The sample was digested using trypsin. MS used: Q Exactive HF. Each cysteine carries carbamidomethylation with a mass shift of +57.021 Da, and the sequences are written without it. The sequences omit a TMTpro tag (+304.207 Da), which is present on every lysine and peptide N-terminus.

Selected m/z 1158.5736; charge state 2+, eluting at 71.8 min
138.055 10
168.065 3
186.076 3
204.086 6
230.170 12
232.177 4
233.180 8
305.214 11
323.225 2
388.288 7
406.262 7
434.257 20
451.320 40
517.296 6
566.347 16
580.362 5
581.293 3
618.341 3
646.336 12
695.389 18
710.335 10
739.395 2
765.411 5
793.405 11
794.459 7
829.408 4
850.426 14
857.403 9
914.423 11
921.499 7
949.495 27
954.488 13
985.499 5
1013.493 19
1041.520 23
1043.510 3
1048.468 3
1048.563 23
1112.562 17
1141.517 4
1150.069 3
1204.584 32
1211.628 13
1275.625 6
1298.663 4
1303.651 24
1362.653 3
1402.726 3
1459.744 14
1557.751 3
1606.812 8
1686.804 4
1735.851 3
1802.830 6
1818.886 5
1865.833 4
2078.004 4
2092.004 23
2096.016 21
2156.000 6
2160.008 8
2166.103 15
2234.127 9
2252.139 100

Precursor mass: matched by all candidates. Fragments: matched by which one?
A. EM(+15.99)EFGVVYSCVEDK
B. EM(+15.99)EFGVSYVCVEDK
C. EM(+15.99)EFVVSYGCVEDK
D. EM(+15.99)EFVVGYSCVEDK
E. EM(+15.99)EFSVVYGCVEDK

EM(+15.99)EFGVVYSCVEDK, option A. Matches (b and y ions) = 22 for A, 18 for B, 14 for C, 18 for D and 15 for E.

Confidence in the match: near certain
Annotation: 305.214 -> cleaved tag, 406.262 -> a(1), 434.257 -> b(1), 451.320 -> y(1), 517.296 -> b(2)-CH4SO, 566.347 -> y(2), 581.293 -> b(2), 646.336 -> b(3)-CH4SO, 695.389 -> y(3), 710.335 -> b(3), 793.405 -> b(4)-CH4SO, 794.459 -> y(4), 829.408 -> a(4), 850.426 -> b(5)-CH4SO, 857.403 -> b(4), 914.423 -> b(5), 949.495 -> b(6)-CH4SO, 954.488 -> y(5), 985.499 -> a(6), 1013.493 -> b(6), 1041.520 -> y(6), 1048.563 -> b(7)-CH4SO, 1112.562 -> b(7), 1150.069 -> parent-NH3^2+, 1204.584 -> y(7), 1211.628 -> b(8)-CH4SO, 1275.625 -> b(8), 1298.663 -> b(9)-CH4SO, 1303.651 -> y(8), 1362.653 -> b(9), 1402.726 -> y(9), 1459.744 -> y(10), 1557.751 -> b(11)-CH4SO, 1606.812 -> y(11), 1686.804 -> b(12)-CH4SO, 1735.851 -> y(12), 1818.886 -> y(13)-CH4SO, 1865.833 -> b(13)